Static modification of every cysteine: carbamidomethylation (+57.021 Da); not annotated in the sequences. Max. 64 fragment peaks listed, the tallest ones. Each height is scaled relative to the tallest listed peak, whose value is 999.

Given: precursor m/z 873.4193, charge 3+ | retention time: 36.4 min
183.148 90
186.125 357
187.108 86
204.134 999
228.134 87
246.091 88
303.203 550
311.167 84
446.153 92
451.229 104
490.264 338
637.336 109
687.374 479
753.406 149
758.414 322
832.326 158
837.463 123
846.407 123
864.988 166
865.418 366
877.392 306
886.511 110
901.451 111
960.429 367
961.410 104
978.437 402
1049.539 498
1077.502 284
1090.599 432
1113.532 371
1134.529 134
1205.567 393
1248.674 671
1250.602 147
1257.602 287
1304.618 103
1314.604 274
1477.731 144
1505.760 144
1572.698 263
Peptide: KVSAECMATVGAVSNPDHM[Oxidation]NTVVGK [90%]
Modified residues: oxidation on M19; Matched intensity: 56%; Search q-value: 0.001; Protein match: Large ribosomal subunit protein uL2 (rplB, N0BCE6); Neutral mass: 2617.236 Da
Assigned peaks:
183.148 90 ?
186.125 357 y2-H2O
187.108 86 y2-NH3
204.134 999 y2
228.134 87 int VGA
246.091 88 ?
303.203 550 y3
311.167 84 ?
446.153 92 ?
451.229 104 y8++
490.264 338 ?
637.336 109 ?
687.374 479 ?
753.406 149 ?
758.414 322 ?
832.326 158 ?
837.463 123 ?
846.407 123 ?
864.988 166 ?
865.418 366 ?
877.392 306 b8
886.511 110 ?
901.451 111 y8
960.429 367 b9-H2O
961.410 104 b9-NH3
978.437 402 b9
1049.539 498 y10-CH4SO
1077.502 284 b10
1090.599 432 ?
1113.532 371 y10
1134.529 134 b11
1205.567 393 b12
1248.674 671 ?
1250.602 147 y12-CH4SO
1257.602 287 ?
1304.618 103 b13
1314.604 274 y12
1477.731 144 y15-CH4SO
1505.760 144 ?
1572.698 263 ?

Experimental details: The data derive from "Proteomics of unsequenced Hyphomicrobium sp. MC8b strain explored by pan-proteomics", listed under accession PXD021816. Source species: Hyphomicrobium sp. MC8b. Recorded for this sample: strain: MC8b; material: cells; medium: mineral minimal medium; time: exponential phase; genome: PRJEB40967. Protein cleavage by trypsin. Recorded on Q Exactive HF.